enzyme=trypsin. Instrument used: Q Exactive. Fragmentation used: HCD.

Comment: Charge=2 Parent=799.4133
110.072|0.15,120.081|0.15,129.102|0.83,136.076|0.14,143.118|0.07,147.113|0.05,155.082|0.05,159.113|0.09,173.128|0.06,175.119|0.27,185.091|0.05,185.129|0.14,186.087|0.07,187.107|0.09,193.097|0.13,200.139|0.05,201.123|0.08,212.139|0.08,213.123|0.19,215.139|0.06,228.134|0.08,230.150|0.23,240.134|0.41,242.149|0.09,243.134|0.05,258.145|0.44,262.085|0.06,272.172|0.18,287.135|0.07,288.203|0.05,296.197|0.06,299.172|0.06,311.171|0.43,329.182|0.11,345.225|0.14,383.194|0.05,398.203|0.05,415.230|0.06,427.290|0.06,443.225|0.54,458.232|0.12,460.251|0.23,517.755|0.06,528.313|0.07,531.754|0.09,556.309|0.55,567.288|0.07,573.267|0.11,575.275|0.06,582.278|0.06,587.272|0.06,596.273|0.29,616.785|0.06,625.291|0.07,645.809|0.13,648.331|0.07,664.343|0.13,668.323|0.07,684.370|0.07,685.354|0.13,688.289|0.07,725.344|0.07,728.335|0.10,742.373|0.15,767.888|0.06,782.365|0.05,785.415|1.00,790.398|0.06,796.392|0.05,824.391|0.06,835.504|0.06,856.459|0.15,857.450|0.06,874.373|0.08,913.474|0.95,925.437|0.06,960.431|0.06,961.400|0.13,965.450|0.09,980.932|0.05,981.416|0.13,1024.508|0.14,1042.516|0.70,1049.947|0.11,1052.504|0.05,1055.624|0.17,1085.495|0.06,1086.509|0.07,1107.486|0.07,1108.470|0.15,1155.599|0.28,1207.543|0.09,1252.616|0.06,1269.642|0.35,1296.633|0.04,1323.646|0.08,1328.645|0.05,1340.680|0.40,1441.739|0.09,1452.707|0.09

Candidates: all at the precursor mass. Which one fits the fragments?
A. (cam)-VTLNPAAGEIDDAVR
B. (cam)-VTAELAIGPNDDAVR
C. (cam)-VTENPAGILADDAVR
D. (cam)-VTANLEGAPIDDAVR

D fits best.

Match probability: 0.85
Identified fragments: 785.415 is y7 | 913.474 is y9 | 129.102 is a1 | 1042.516 is y10 | 556.309 is b5 | 443.225 is b4 | 258.145 is b2 | 311.171 is b3-H2O | 240.134 is b2-H2O | 1340.680 is y13 | 1269.642 is y12 | 1155.599 is y11 | 175.119 is y1 | 460.251 is y4 | 230.150 is a2 | 742.373 is b7 | 856.459 is y8 | 345.225 is y3 | 1024.508 is y10-H2O | 685.354 is b6 | 329.182 is b3 | 1441.739 is y14 | 228.134 is NL internal | 1323.646 is y13-NH3 | 186.087 is AN internal | 668.323 is b6-NH3 | 287.135 is TAN internal | 725.344 is b7-NH3 | 528.313 is a5 | 575.275 is y5 | 415.230 is a4 | 215.139 is LE-CO internal | 299.172 is ANL internal | 1252.616 is y12-NH3 | 243.134 is LE internal | 200.139 is NL-CO internal